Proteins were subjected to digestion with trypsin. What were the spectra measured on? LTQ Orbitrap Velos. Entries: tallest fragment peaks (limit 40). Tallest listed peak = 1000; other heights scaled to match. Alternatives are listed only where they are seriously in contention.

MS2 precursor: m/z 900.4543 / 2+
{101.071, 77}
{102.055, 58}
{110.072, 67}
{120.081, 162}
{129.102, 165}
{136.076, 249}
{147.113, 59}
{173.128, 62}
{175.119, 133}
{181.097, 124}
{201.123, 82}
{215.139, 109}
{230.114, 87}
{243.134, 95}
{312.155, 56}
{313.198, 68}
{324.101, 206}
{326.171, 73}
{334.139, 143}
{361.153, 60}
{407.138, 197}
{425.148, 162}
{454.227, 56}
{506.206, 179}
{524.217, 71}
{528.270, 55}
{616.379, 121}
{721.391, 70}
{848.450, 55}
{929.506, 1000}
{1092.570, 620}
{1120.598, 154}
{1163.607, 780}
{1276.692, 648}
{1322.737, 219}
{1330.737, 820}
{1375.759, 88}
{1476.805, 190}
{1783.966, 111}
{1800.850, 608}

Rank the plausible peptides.
YC[Carbamidomethyl]TVIAYPTDLNTIR (prob. 99%)

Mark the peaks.
929.51 y8 | 1163.61 y10 | 1276.69 y11 | 1092.57 y9 | 136.08 Imm-Y | 324.10 b2 | 407.14 b3-H2O | 1476.81 y13 | 506.21 b4-H2O | 425.15 b3 | 175.12 y1 | 616.38 y5 | 215.14 internal TI | 1375.76 y12 | 201.12 internal TV | 524.22 b4 | 173.13 internal TV-CO | 361.15 internal C[Carbamidomethyl]TV

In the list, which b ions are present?
b2, b3 and b4.

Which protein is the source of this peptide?
Bromodomain and WD repeat-containing protein 1 (BRWD1, A0A8V0YI94), residues 1200 to 1214.

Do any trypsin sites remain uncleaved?
Missed cleavages: none.

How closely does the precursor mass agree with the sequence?
Compared with the calculated m/z (900.4535), the error amounts to +0.9 ppm.